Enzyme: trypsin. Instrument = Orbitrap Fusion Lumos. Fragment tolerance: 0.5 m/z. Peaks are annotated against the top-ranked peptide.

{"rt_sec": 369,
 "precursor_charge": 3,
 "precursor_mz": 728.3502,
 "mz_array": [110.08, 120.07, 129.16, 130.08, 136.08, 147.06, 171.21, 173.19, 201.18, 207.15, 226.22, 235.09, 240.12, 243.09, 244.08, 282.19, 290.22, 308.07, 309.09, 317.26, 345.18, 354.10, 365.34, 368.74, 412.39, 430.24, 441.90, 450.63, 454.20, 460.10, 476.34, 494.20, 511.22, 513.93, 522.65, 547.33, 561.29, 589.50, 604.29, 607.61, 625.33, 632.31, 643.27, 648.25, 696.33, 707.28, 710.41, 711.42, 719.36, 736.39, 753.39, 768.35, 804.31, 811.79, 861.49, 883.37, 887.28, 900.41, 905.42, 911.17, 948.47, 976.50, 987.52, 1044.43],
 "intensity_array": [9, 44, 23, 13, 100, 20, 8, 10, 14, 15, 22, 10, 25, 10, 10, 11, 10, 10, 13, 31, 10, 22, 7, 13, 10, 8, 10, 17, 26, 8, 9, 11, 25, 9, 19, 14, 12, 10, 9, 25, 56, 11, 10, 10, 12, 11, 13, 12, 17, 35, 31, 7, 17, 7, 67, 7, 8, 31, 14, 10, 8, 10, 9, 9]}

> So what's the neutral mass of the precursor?
2182.029 Da, where the mass equals 3 times (m/z − 1.00728).

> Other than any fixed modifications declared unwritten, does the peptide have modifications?
None to report.

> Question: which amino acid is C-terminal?
That is lysine (K).

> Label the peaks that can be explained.
ion	m/z
Imm-H	110.08
Imm-F	120.07
Imm-Y	136.08
y1	147.06
b3-H2O	240.12
y2-NH3	243.09
y3	317.26
b4 or b7++	345.18
y4	454.20
y5-NH3 or y9++	494.20
y5	511.22
y10++	522.65
b6 or b11-H2O++	561.29
y11++	604.29
y6	625.33
y7	753.39
b8	804.31
y15++	811.79
y8-NH3	883.37
b9-H2O	887.28
y8	900.41
b9	905.42
b10	976.50
y9	987.52
y10	1044.43

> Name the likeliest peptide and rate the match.
GSLSTDKDTAYGSFQNGHGIK, very high, 99%

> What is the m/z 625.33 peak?
m/z 625.33 corresponds to y6, i.e. the last 6 residues (NGHGIK), charge 1+.

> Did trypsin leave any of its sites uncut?
Total missed: 1 (after K7).

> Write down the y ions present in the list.
y1, y3, y4, y5, y6, y7, y8, y9, y10, y11 and y15.